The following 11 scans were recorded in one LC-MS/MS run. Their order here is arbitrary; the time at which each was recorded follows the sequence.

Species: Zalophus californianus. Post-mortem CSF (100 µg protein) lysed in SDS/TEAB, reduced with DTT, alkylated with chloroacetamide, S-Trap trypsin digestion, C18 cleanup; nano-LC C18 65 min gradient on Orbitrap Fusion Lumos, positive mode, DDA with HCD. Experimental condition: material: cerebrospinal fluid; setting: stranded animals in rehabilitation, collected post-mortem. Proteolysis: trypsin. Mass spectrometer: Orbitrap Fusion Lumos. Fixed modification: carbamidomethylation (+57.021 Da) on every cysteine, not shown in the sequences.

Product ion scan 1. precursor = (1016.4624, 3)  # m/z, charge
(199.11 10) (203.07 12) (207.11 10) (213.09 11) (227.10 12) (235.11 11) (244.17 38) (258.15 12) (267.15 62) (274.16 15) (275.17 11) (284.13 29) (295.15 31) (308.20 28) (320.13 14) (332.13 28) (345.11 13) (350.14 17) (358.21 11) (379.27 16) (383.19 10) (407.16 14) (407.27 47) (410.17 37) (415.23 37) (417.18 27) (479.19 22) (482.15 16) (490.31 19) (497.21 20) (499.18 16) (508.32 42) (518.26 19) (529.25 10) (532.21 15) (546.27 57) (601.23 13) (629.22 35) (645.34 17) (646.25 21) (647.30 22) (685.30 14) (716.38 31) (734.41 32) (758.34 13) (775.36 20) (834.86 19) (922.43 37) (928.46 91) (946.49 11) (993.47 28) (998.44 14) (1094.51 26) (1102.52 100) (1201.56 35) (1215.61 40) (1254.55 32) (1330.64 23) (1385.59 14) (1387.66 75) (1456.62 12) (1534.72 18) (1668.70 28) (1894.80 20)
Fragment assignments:
m/z 275.17: y2+ +QK
m/z 518.26: y4+ +NE
m/z 647.30: y5+ +E
m/z 775.36: y6+ +Q
m/z 922.43: y7+ +F
m/z 993.47: y8+ +A
m/z 1094.51: y9+ +T
m/z 1254.55: y10+ +C
m/z 1385.59: y11+ +M
m/z 1456.62: y12+ +A
m/z 1668.70: y14+ +PD
m/z 834.86: y14++
m/z 1894.80: y16+ +PE
m/z 1201.56: y21++
m/z 345.11: b3+ +DDN
m/z 499.18: b5+ +PG
m/z 646.25: b6+ +F
m/z 258.15: y2-NH3+
m/z 758.34: y6-NH3+
m/z 482.15: b5-NH3+
m/z 629.22: b6-NH3+
m/z 203.07: a2+
m/z 284.13: internal PDA
m/z 308.20: internal PPL
m/z 407.27: internal PPLV
m/z 508.32: internal PPLVT
First choice: DDNPGFPPLVTPEPDAMCTAFQENEQK [90%]
tR = 72.0 min

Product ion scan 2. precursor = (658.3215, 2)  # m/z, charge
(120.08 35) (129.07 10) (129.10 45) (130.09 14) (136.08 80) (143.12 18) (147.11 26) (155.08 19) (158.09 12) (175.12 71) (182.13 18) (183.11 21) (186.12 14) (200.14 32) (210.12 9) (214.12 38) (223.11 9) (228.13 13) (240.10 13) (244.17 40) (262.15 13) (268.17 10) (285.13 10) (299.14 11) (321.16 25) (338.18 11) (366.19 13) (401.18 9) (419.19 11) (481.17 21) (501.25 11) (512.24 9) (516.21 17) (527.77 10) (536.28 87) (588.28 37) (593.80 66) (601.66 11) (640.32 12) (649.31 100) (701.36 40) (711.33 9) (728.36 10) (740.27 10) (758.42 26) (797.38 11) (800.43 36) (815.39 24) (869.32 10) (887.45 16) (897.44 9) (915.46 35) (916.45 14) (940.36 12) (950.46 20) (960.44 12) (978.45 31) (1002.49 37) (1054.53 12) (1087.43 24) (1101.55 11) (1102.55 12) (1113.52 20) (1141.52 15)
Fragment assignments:
m/z 175.12: y1+ +R
m/z 338.18: y2+ +Y
m/z 501.25: y3+ +Y
m/z 588.28: y4+ +S
m/z 701.36: y5+ +L
m/z 800.43: y6+ +V
m/z 915.46: y7+ +D
m/z 536.28: y8++ +R
m/z 593.80: y9++ +D
m/z 401.18: b3+ +EDR
m/z 516.21: b4+ +D
m/z 728.36: b6+ +VL
m/z 815.39: b7+ +S
m/z 978.45: b8+ +Y
m/z 1141.52: b9+ +Y
m/z 158.09: y1-NH3+
m/z 321.16: y2-NH3+
m/z 897.44: y7-H2O+
m/z 1054.53: y8-NH3+
m/z 527.77: y8-NH3++
m/z 299.14: b5-H2O++
m/z 711.33: b6-NH3+
m/z 797.38: b7-H2O+
m/z 960.44: b8-H2O+
m/z 950.46: a8+
m/z 1113.52: a9+
m/z 649.31: prec-H2O++
m/z 136.08: Y immonium
First choice: EDRDVLSYYR [99%]
Likely interfering peptide: VNVDEVGGEALGR (2+), giving b2+ 214.12, y8+ 758.42, y9+ 887.45, y10+ 1002.49, y11+ 1101.55
tR = 42.3 min

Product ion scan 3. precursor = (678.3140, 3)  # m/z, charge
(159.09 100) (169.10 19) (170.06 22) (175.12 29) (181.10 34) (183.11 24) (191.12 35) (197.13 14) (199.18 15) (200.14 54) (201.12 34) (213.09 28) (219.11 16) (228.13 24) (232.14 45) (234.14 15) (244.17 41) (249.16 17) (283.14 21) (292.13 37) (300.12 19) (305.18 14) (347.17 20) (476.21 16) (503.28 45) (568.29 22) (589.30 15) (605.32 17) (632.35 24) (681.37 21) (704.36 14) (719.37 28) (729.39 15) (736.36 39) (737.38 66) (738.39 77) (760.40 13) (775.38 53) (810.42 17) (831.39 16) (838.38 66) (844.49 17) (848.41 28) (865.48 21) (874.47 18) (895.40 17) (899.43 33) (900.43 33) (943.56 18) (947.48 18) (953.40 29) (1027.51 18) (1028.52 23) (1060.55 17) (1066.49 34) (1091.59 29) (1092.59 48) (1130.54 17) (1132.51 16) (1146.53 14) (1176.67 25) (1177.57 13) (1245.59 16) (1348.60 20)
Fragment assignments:
m/z 175.12: y1+ +R
m/z 232.14: y2+ +G
m/z 347.17: y3+ +D
m/z 476.21: y4+ +E
m/z 589.30: y5+ +I
m/z 736.36: y6+ +F
m/z 899.43: y7+ +Y
m/z 1027.51: y8+ +K
m/z 228.13: b2+ +NL
m/z 200.14: a2+
m/z 900.43: y7+ isotope
m/z 1028.52: y8+ isotope
First choice: NLQEFGDSDKYFIEDGR [99%]
Likely interfering peptide: KISSVQSIVPALEIANAHR (3+), giving y5+ 568.29, y6+ 681.37, y7+ 810.42, y10+ 1091.59
tR = 56.9 min

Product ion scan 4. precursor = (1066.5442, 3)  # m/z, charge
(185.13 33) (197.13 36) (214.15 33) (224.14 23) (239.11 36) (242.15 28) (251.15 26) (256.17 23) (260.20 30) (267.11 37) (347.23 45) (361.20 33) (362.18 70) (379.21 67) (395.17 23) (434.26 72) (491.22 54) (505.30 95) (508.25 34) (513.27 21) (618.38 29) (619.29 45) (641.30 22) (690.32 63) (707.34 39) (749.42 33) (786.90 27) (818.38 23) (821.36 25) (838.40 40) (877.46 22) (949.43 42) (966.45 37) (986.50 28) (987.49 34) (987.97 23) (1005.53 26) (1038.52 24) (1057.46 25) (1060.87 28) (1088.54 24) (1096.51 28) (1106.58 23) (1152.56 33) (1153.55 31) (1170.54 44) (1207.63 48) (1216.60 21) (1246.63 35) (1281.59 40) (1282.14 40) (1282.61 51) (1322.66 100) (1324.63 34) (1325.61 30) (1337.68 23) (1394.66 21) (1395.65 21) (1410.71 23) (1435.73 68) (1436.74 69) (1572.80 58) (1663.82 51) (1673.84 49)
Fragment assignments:
m/z 260.20: y2+ +LK
m/z 347.23: y3+ +S
m/z 434.26: y4+ +S
m/z 505.30: y5+ +A
m/z 618.38: y6+ +I
m/z 749.42: y7+ +M
m/z 877.46: y8+ +Q
m/z 1005.53: y9+ +Q
m/z 1106.58: y10+ +T
m/z 1207.63: y11+ +T
m/z 1322.66: y12+ +D
m/z 1435.73: y13+ +L
m/z 1572.80: y14+ +H
m/z 786.90: y14++
m/z 1673.84: y15+ +T
m/z 242.15: b2+ +QL
m/z 379.21: b3+ +H
m/z 508.25: b4+ +E
m/z 707.34: b6+ +QA
m/z 838.40: b7+ +M
m/z 966.45: b8+ +Q
m/z 1170.54: b10+ +FG
m/z 224.14: b2-H2O+
m/z 361.20: b3-H2O+
m/z 362.18: b3-NH3+
m/z 491.22: b4-NH3+
m/z 619.29: b5-NH3+
m/z 690.32: b6-NH3+
m/z 821.36: b7-NH3+
m/z 949.43: b8-NH3+
m/z 1281.59: b11-NH3+
m/z 641.30: b11-NH3++
m/z 1394.66: b12-NH3+
m/z 987.49: b17-NH3++
m/z 1088.54: b19-NH3++
m/z 1152.56: b20-NH3++
m/z 1216.60: b21-NH3++
m/z 214.15: a2+
m/z 1060.87: prec-NH3+++
m/z 185.13: internal IA
m/z 239.11: internal TH
m/z 251.15: internal LH
m/z 267.11: internal HE
m/z 395.17: internal HEQ
m/z 1395.65: b12-NH3+ isotope
m/z 1436.74: y13+ isotope
First choice: QLHEQAMQFGQLLTHLDTTQQMIASSLK [99%]
tR = 72.3 min

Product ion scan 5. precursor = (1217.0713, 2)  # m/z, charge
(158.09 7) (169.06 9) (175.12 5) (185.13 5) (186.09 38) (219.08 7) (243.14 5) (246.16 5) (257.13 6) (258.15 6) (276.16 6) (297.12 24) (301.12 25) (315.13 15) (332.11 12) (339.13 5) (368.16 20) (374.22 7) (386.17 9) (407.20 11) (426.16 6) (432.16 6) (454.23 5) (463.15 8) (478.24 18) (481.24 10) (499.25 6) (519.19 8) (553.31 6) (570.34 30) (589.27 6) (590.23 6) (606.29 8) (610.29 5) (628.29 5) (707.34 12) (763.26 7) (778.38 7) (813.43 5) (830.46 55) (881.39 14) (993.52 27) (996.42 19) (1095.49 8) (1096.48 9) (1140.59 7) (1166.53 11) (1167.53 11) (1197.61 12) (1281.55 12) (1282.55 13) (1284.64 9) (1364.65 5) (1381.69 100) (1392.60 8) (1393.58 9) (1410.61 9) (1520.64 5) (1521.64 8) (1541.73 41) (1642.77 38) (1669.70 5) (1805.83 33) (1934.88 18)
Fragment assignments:
m/z 175.12: y1+ +R
m/z 246.16: y2+ +A
m/z 374.22: y3+ +Q
m/z 570.34: y5+ +PV
m/z 830.46: y7+ +PY
m/z 993.52: y8+ +Y
m/z 1140.59: y9+ +F
m/z 1197.61: y10+ +G
m/z 1284.64: y11+ +S
m/z 1381.69: y12+ +P
m/z 1541.73: y13+ +C
m/z 1642.77: y14+ +T
m/z 1805.83: y15+ +Y
m/z 1934.88: y16+ +E
m/z 315.13: b3+ +EGQ
m/z 386.17: b4+ +A
m/z 499.25: b5+ +L
m/z 628.29: b6+ +E
m/z 158.09: y1-NH3+
m/z 553.31: y5-NH3+
m/z 813.43: y7-NH3+
m/z 169.06: b2-H2O+
m/z 297.12: b3-H2O+
m/z 368.16: b4-H2O+
m/z 481.24: b5-H2O+
m/z 610.29: b6-H2O+
m/z 185.13: internal AL
m/z 186.09: internal GQ
m/z 243.14: internal LE
m/z 257.13: internal GQA
First choice: EGQALEYTCPSGFYPYPVQAR [99%]
tR = 65.6 min

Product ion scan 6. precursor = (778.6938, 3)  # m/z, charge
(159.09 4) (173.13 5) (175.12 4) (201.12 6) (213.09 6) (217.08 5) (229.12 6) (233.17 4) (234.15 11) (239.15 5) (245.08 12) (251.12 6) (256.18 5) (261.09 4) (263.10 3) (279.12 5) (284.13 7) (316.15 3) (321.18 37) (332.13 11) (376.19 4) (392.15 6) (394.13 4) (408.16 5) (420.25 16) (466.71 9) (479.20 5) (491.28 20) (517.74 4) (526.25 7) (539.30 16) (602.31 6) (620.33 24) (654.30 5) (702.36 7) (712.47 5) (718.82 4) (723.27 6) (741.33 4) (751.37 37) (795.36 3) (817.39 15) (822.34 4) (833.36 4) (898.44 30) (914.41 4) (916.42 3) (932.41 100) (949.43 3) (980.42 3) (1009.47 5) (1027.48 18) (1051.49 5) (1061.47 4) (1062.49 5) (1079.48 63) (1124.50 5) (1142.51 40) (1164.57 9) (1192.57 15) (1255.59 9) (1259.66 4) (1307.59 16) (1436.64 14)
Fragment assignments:
m/z 234.15: y2+ +SK
m/z 321.18: y3+ +S
m/z 420.25: y4+ +V
m/z 491.28: y5+ +A
m/z 620.33: y6+ +E
m/z 751.37: y7+ +M
m/z 376.19: y7++
m/z 898.44: y8+ +F
m/z 1027.48: y9+ +E
m/z 1142.51: y10+ +D
m/z 1255.59: y11+ +L
m/z 256.18: b2+ +VR
m/z 539.30: b5+ +GPE
m/z 702.36: b6+ +Y
m/z 817.39: b7+ +D
m/z 932.41: b8+ +D
m/z 466.71: b8++
m/z 1079.48: b9+ +F
m/z 1192.57: b10+ +L
m/z 1307.59: b11+ +D
m/z 654.30: b11++
m/z 1436.64: b12+ +E
m/z 718.82: b12++
m/z 602.31: y6-H2O+
m/z 1009.47: y9-H2O+
m/z 1124.50: y10-H2O+
m/z 239.15: b2-NH3+
m/z 914.41: b8-H2O+
m/z 1061.47: b9-H2O+
m/z 1051.49: a9+
m/z 1164.57: a10+
m/z 201.12: internal LD-CO
m/z 217.08: internal DE-CO
m/z 229.12: internal LD
m/z 245.08: internal DE
m/z 251.12: internal FM-CO
m/z 261.09: internal ME
m/z 263.10: internal DF
m/z 279.12: internal FM
m/z 284.13: internal GPE
m/z 332.13: internal MEA
m/z 392.15: internal DEF
m/z 394.13: internal YDD
m/z 408.16: internal EFM
m/z 479.20: internal FMEA
First choice: VRGPEYDDFLDEFMEAVSSK [99%]
tR = 75.8 min

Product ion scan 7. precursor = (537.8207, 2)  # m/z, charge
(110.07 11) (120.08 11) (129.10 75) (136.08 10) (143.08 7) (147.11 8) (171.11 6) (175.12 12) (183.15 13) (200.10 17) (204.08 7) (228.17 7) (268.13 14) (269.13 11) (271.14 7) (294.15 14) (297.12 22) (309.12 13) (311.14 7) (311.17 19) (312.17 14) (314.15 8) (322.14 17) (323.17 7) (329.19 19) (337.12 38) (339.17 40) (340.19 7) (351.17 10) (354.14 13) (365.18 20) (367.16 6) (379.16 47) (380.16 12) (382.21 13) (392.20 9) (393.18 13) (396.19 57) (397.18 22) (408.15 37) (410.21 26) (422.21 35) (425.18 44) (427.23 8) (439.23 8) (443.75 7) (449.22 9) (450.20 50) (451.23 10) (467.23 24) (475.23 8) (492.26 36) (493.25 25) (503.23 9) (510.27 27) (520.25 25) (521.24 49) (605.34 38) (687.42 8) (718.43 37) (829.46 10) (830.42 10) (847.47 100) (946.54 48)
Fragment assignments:
m/z 175.12: y1+ +R
m/z 329.19: y3+ +PG
m/z 492.26: y4+ +Y
m/z 605.34: y5+ +L
m/z 718.43: y6+ +I
m/z 847.47: y7+ +E
m/z 946.54: y8+ +V
m/z 228.17: b2+ +KV
m/z 312.17: y3-NH3+
m/z 475.23: y4-NH3+
m/z 829.46: y7-H2O+
m/z 136.08: Y immonium
First choice: KVEILYPGR [99%]
tR = 38.6 min

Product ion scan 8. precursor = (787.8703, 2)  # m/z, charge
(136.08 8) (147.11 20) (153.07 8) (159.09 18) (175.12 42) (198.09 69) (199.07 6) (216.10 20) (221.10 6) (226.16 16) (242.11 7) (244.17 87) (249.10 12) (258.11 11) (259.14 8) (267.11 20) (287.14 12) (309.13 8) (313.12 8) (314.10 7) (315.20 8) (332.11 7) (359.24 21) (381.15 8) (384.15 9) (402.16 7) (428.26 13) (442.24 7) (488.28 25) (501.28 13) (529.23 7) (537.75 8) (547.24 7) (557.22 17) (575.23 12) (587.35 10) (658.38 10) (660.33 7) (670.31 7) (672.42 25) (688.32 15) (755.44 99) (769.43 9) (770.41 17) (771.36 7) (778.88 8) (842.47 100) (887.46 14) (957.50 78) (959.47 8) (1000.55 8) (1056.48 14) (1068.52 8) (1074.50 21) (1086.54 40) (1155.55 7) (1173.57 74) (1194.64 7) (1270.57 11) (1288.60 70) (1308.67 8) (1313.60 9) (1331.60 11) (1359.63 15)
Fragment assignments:
m/z 175.12: y1+ +R
m/z 359.24: y3+ +AI
m/z 488.28: y4+ +E
m/z 587.35: y5+ +V
m/z 658.38: y6+ +A
m/z 755.44: y7+ +P
m/z 842.47: y8+ +S
m/z 957.50: y9+ +D
m/z 1086.54: y10+ +E
m/z 1173.57: y11+ +S
m/z 1288.60: y12+ +D
m/z 1359.63: y13+ +A
m/z 216.10: b3+ +GSA
m/z 287.14: b4+ +A
m/z 402.16: b5+ +D
m/z 1155.55: y11-H2O+
m/z 198.09: b3-H2O+
m/z 384.15: b5-H2O+
m/z 259.14: a4+
m/z 258.11: internal AAD
m/z 314.10: internal DSE-H2O
m/z 332.11: internal DSE
First choice: GSAADSEDSPAVEAIR [99%]
tR = 40.1 min

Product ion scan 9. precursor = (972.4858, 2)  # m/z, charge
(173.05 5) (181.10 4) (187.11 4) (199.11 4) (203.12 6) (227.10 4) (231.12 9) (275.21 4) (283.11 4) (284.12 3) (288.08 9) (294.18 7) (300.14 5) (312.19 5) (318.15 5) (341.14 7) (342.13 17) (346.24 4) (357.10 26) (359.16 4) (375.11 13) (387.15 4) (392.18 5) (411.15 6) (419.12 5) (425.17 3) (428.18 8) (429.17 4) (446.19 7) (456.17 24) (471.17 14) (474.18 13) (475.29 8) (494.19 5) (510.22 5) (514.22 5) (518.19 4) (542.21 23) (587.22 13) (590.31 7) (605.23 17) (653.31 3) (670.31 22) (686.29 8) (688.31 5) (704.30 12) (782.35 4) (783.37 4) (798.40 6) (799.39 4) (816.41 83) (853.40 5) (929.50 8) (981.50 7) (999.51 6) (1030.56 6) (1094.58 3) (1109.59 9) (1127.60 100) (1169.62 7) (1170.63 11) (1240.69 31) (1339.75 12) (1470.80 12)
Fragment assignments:
m/z 275.21: y2+ +KK
m/z 346.24: y3+ +A
m/z 475.29: y4+ +E
m/z 590.31: y5+ +D
m/z 816.41: y7+ +PE
m/z 929.50: y8+ +I
m/z 1030.56: y9+ +T
m/z 1127.60: y10+ +P
m/z 1240.69: y11+ +L
m/z 1339.75: y12+ +V
m/z 1470.80: y13+ +M
m/z 173.05: b2+ +DG
m/z 288.08: b3+ +D
m/z 375.11: b4+ +S
m/z 474.18: b5+ +V
m/z 605.23: b6+ +M
m/z 704.30: b7+ +V
m/z 798.40: y7-H2O+
m/z 799.39: y7-NH3+
m/z 1109.59: y10-H2O+
m/z 357.10: b4-H2O+
m/z 456.17: b5-H2O+
m/z 587.22: b6-H2O+
m/z 686.29: b7-H2O+
m/z 446.19: a5+
m/z 181.10: internal PT-H2O
m/z 187.11: internal SV
m/z 199.11: internal PT
m/z 203.12: internal VM-CO
m/z 227.10: internal PE
m/z 231.12: internal VM
m/z 294.18: internal LPT-H2O
m/z 300.14: internal SVM-H2O
m/z 312.19: internal LPT
m/z 318.15: internal SVM
m/z 342.13: internal PED
m/z 359.16: internal GDSV
m/z 471.17: internal PEDE
m/z 542.21: internal PEDEA
m/z 670.31: internal PEDEAK
First choice: DGDSVMVLPTIPEDEAKK [99%]
tR = 58.2 min

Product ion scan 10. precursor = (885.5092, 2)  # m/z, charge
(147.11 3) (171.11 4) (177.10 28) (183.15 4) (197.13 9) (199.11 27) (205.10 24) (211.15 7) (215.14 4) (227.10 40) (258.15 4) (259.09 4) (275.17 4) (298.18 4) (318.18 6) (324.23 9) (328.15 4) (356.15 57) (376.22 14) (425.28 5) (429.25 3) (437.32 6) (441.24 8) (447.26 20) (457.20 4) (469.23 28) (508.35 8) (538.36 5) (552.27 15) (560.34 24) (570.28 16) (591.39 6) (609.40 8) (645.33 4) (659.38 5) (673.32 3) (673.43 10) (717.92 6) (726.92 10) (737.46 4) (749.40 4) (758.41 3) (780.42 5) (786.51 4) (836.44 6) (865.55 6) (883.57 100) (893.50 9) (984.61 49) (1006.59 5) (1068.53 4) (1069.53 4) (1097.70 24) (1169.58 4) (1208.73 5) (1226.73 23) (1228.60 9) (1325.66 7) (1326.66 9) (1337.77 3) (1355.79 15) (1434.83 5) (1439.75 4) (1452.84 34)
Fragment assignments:
m/z 147.11: y1+ +K
m/z 275.17: y2+ +Q
m/z 376.22: y3+ +T
m/z 447.26: y4+ +A
m/z 560.34: y5+ +L
m/z 673.43: y6+ +I
m/z 786.51: y7+ +L
m/z 883.57: y8+ +P
m/z 984.61: y9+ +T
m/z 1097.70: y10+ +L
m/z 1226.73: y11+ +E
m/z 1355.79: y12+ +E
m/z 1452.84: y13+ +P
m/z 726.92: y13++
m/z 205.10: b2+ +GF
m/z 318.18: b3+ +L
m/z 673.32: b6+ +PEE
m/z 258.15: y2-NH3+
m/z 429.25: y4-H2O+
m/z 865.55: y8-H2O+
m/z 1208.73: y11-H2O+
m/z 1337.77: y12-H2O+
m/z 1434.83: y13-H2O+
m/z 717.92: y13-H2O++
m/z 177.10: a2+
m/z 645.33: a6+
m/z 171.11: internal TP-CO
m/z 183.15: internal LP-CO
m/z 197.13: internal LT-H2O
m/z 199.11: internal TP
m/z 211.15: internal LP
m/z 215.14: internal LT
m/z 227.10: internal PE
m/z 259.09: internal EE
m/z 324.23: internal PLI
m/z 356.15: internal PEE
m/z 425.28: internal LTPL
m/z 437.32: internal PLIL
m/z 441.24: internal ELTP
m/z 469.23: internal LPEE
m/z 508.35: internal PLILA
m/z 570.28: internal PEELT
m/z 609.40: internal PLILAT
First choice: GFLPEELTPLILATQK [99%]
tR = 75.1 min

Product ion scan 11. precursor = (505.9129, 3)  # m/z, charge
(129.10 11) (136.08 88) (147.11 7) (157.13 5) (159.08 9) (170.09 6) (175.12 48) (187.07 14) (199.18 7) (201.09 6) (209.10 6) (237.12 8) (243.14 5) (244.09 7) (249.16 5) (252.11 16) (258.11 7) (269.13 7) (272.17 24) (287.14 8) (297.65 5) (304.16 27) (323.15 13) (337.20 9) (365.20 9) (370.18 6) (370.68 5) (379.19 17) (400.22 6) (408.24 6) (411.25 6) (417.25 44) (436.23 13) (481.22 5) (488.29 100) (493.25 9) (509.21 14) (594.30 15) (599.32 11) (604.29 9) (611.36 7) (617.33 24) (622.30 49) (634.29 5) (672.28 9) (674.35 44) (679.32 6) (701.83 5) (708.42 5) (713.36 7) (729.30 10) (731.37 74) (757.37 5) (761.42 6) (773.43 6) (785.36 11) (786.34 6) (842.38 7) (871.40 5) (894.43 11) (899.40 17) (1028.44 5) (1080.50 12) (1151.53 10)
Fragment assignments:
m/z 175.12: y1+ +R
m/z 304.16: y2+ +E
m/z 417.25: y3+ +L
m/z 488.29: y4+ +A
m/z 617.33: y5+ +E
m/z 674.35: y6+ +G
m/z 731.37: y7+ +G
m/z 894.43: y8+ +Y
m/z 1080.50: y10+ +GE
m/z 1151.53: y11+ +A
m/z 701.83: y14++ +GGH
m/z 365.20: b4+
m/z 436.23: b5+ +A
m/z 493.25: b6+ +G
m/z 622.30: b7+ +E
m/z 785.36: b8+ +Y
m/z 842.38: b9+ +G
m/z 899.40: b10+ +G
m/z 1028.44: b11+ +E
m/z 287.14: y2-NH3+
m/z 400.22: y3-NH3+
m/z 599.32: y5-H2O+
m/z 713.36: y7-H2O+
m/z 604.29: b7-H2O+
m/z 337.20: a4+
m/z 408.24: a5+
m/z 594.30: a7+
m/z 757.37: a8+
m/z 159.08: internal GE-CO
m/z 187.07: internal GE
m/z 201.09: internal EA
m/z 209.10: internal HA
m/z 243.14: internal LE
m/z 244.09: internal GGE
m/z 252.11: internal GGH
m/z 258.11: internal AGE
m/z 323.15: internal GGHA
m/z 136.08: Y immonium
First choice: LGGHAGEYGGEALER [99%]
tR = 37.9 min